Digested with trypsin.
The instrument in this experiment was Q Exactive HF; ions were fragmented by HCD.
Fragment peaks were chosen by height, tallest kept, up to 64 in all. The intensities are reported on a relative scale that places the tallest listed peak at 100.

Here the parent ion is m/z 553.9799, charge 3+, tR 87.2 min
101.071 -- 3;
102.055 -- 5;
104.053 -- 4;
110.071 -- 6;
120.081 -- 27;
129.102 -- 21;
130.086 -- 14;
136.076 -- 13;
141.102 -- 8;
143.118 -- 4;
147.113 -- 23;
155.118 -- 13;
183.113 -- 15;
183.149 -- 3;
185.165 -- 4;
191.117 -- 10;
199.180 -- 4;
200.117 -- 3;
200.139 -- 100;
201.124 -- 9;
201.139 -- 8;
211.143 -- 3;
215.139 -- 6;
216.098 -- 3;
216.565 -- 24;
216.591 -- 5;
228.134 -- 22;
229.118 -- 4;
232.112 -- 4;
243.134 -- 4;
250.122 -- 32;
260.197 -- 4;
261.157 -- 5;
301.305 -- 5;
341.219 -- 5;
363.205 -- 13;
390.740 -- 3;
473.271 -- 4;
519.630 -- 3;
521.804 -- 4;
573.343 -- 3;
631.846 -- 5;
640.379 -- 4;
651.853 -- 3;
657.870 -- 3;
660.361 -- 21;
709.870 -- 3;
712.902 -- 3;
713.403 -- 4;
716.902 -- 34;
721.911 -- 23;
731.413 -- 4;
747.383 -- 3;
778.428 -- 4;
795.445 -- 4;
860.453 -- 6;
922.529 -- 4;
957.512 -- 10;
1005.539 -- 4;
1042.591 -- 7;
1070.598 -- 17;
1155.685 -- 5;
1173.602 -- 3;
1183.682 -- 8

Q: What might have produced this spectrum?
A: NILGGTVFREPIICK
Estimated confidence: confident, 99%

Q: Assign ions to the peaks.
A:
Imm-E	102.055
Imm-F	120.081
y1-18	129.102
y1-17	130.086
y1	147.113
internal TV-18	183.113
internal PI-28	183.149
a2	200.139
internal TV	201.124
internal PI	211.143
internal GGT	216.098
b2	228.134
y2-18	232.112
y2	250.122
b3	341.219
y3	363.205
y5	573.343
y11^2+	631.846
y12-17^2+	651.853
y12^2+	660.361
y13^2+	716.902

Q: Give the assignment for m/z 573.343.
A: That's y5 at m/z 573.343, in other words the last 5 residues (PIICK), charge 1+.